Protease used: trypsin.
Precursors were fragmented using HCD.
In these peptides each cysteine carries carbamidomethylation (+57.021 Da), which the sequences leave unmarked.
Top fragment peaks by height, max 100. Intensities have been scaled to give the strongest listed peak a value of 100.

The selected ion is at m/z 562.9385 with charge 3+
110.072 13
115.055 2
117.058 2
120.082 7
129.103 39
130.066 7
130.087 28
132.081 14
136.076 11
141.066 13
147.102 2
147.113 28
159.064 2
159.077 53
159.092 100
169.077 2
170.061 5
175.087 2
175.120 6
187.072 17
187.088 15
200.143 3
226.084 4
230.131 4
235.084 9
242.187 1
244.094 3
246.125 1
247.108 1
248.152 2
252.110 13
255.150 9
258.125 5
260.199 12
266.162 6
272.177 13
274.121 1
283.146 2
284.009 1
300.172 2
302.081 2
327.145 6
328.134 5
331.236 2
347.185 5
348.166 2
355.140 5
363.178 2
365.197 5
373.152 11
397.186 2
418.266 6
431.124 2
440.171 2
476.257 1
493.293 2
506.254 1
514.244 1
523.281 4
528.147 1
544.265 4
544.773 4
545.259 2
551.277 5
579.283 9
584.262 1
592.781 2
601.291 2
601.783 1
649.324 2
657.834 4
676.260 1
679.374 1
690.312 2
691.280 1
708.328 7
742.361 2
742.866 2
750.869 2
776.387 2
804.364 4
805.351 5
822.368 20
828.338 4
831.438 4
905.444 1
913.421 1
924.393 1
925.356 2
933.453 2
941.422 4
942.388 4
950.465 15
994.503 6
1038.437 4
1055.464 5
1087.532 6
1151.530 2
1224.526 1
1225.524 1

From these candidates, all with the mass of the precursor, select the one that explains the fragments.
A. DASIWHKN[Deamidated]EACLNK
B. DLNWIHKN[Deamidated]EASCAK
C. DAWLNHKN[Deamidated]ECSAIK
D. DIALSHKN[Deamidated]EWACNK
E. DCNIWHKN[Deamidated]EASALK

Best fit: C

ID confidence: 99%
Explained peaks: imm H (110.07); y(1)-H2O (129.10); y(1)-NH3 (130.09); y(1) (147.11); a(2) (159.08); imm W (159.09); b(2) (187.07); internal AW-CO (230.13); y(2)-H2O (242.19); internal NH (252.11); internal AW (258.13); y(2) (260.20); internal HK (266.16); internal WL-CO (272.18); internal WL (300.17); y(3) (331.24); b(3)-H2O (355.14); internal LNH (365.20); b(3) (373.15); y(4) (418.27); internal LNHK (493.29); y(9)^2+ (544.27); internal WLNH (551.28); y(10)-NH3^2+ (592.78); y(10)^2+ (601.29); y(11)-NH3^2+ (649.32); y(11)^2+ (657.83); y(6)-NH3 (690.31); y(12)-NH3^2+ (742.36); y(12)-NH3^2+ iso1 (742.87); y(12)^2+ (750.87); y(7)-H2O (804.36); y(7)-NH3 (805.35); y(7) (822.37); y(8) (950.47); y(9) (1087.53)